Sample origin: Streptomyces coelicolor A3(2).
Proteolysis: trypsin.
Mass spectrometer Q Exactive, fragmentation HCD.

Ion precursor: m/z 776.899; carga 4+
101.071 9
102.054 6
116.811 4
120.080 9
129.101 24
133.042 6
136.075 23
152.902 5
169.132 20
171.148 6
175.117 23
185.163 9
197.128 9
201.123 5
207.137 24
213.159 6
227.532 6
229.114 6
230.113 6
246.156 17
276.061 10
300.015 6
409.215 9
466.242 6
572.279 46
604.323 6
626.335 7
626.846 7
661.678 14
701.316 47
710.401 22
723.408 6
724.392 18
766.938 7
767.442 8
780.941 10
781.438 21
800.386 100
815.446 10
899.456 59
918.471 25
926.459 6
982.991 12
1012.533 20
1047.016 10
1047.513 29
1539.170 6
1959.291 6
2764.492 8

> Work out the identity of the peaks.
175.117 y1 | 246.156 y2 | 409.215 y3 | 572.279 y4 | 701.316 y5 | 800.386 y6 | 899.456 y7 | 1012.533 y8 | 229.114 b2 | 626.335 b10^2+ | 724.392 b12^2+ | 780.941 b13^2+ | 918.471 b15^2+ | 982.991 b16^2+ | 1047.016 b17^2+ | 201.123 a2 | 169.132 int(PV-CO) | 185.163 int(VI-CO) | 197.128 int(PV) | 213.159 int(VI) | 276.061 int(C[Carbamidomethyl]D) | 101.071 imm(Q) | 102.054 imm(E) | 133.042 imm(C(cam)) | 136.075 imm(Y)

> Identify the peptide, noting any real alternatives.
{"LDREPNRKEIPVIC[Carbamidomethyl]DEQLVVEYYAR": "99%"}

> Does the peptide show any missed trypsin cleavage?
Cleavage was missed after R3, R7 and K8, for a total of 3.

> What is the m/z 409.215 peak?
m/z 409.215 is assigned as y3, that is, the last 3 residues (YAR), charge 1+.

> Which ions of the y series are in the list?
y1, y2, y3, y4, y5, y6, y7 and y8.